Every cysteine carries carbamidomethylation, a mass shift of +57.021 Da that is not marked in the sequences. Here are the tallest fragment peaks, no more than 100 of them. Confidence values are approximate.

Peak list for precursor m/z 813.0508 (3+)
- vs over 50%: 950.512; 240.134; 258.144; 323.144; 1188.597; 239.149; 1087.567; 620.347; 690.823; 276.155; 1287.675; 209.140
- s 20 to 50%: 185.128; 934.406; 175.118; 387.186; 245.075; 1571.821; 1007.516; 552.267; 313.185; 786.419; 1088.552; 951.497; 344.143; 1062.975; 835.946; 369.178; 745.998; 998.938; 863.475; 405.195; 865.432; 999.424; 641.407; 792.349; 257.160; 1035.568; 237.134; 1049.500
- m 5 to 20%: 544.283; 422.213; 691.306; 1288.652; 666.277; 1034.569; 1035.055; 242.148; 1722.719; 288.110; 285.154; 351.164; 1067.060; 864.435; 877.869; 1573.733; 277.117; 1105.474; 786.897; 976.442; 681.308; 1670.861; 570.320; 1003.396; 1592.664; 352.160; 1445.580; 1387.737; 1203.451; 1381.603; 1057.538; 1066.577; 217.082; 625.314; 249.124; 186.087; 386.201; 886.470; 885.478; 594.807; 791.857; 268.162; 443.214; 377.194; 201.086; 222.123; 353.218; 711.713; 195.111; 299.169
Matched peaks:
y2 +EK	276.155
y3 +E	405.195
y4 +F	552.267
y5 +E	681.308
y7 +IA	865.432
y11^2	690.823
y13^2 +SD	791.857
y15^2 +GD	877.869
y16^2 +L	934.406
y17^2 +E	998.938
y18^2 +K	1062.975
b2 +AI	185.128
b3 +Q	313.185
b5 +KE	570.320
y2-H2O	258.144
y3-H2O	387.186
internal DDI	344.143
internal QKE	386.201
Candidate peptides:
1) AIQKELGDSDERDDIAEFEEK (prob. 0.99)
Modifications: none
Elemental formula: C102H161N27O42
Mass error: +0.5 ppm
Explained intensity: 26%
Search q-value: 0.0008
Source protein: Lon protease (lon, A0A1I7NGD9)
Precursor neutral mass: 2436.131 Da

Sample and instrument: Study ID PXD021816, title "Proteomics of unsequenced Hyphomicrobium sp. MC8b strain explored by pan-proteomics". This sample is of Hyphomicrobium sp. MC8b origin. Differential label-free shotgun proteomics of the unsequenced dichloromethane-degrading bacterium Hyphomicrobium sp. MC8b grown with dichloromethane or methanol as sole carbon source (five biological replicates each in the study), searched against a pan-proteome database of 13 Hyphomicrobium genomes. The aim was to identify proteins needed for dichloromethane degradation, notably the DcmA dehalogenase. Experimental condition: strain: MC8b; material: cells; medium: mineral minimal medium; time: exponential phase; genome: PRJEB40967. The digest was prepared with trypsin. The data come from Q Exactive HF.